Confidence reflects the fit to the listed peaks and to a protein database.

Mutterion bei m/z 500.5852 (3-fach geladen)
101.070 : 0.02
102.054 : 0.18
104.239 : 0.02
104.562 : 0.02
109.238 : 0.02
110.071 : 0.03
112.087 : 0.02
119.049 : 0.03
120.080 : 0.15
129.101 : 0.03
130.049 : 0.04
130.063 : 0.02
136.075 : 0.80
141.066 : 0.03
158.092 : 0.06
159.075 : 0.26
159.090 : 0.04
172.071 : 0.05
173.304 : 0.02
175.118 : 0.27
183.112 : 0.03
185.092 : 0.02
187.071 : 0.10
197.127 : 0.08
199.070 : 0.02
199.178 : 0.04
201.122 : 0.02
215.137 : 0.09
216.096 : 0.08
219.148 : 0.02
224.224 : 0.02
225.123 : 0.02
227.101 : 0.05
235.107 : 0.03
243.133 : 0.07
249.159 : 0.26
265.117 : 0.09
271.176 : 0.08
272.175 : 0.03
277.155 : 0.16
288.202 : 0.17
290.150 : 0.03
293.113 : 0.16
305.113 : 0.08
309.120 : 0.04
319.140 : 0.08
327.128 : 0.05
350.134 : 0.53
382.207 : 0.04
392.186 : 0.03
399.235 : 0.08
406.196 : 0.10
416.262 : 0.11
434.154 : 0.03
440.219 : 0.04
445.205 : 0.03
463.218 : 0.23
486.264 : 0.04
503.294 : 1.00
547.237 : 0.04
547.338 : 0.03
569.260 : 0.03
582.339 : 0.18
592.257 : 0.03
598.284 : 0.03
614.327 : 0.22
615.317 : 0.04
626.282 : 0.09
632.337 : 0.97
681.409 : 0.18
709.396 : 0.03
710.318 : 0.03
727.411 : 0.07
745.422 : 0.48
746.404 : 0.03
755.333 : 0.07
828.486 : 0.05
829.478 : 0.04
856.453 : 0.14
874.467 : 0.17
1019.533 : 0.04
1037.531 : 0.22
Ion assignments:
imm(Q): 101.070
imm(E): 102.054
imm(R-17): 112.087
imm(Y): 136.075
y1-17: 158.092
a2: 159.075
y1: 175.118
b2: 187.071
EL-28 internal: 215.137
SQ internal: 216.096
EL-18 internal: 225.123
AY internal: 235.107
EL internal: 243.133
YL-28 internal: 249.159
YE-28 internal: 265.117
y2-17: 271.176
YL internal: 277.155
y2: 288.202
YE internal: 293.113
b3: 350.134
y3-17: 399.235
LYE internal: 406.196
y3: 416.262
YLY internal: 440.219
b4-18: 445.205
b4: 463.218
y4-17: 486.264
y4: 503.294
YLYE internal: 569.260
a5: 598.284
y5-18: 614.327
y5-17: 615.317
b5: 626.282
y5: 632.337
y6-18: 727.411
y6: 745.422
b6: 755.333
y7-18: 856.453
y7: 874.467
y8: 1037.531
Putative IDs:
1) DAYLYELESQLR (0.99)
Chemical formula: C67H102N16O23
Mass error: +2.3 ppm
Bond coverage: 10 of 11
Organism: Toxoplasma gondii
Observed mass: 1498.734 Da

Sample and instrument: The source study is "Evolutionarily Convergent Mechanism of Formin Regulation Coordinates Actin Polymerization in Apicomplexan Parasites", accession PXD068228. Organism: Toxoplasma gondii ME49. Conditions of this sample: strain: ME49; extract: in-gel tryptic digest. The sample was digested using trypsin. Acquisition instrument: Orbitrap Eclipse.